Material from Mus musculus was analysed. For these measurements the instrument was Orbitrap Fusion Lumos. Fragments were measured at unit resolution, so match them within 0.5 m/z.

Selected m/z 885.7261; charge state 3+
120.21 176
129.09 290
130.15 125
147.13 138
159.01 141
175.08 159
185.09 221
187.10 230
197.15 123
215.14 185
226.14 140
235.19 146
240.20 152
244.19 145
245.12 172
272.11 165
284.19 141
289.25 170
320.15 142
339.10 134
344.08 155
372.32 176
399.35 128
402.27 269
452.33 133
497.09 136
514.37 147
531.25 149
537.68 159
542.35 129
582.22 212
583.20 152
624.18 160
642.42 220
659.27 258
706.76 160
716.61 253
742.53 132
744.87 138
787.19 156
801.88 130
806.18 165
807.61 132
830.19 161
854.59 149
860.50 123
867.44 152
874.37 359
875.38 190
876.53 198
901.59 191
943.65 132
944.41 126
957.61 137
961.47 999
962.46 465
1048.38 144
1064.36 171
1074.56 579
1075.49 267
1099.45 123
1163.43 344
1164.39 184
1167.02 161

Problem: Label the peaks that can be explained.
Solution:
  120.21 imm(F)
  159.01 a2
  175.08 y1
  187.10 b2
  272.11 y2-NH3 or b5^2+
  289.25 y2
  402.27 y3
  531.25 y4
  542.35 b5
  582.22 b10^2+
  659.27 y5
  874.37 y7
  875.38 y7 isotope
  961.47 y8
  962.46 y8 isotope
  1048.38 b9
  1074.56 y9
  1075.49 y9 isotope
  1163.43 b10
  1164.39 b10 isotope

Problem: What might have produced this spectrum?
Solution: VSAFHEDDM[+15.9949]DFGDVISSQQEINR
Reliability: confident, 99%

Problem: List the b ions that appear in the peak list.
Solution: b2, b5, b9 and b10.

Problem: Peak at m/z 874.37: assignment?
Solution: Ion: y7. m/z: 874.37. Corresponds to the last 7 residues (SQQEINR), charge 1+.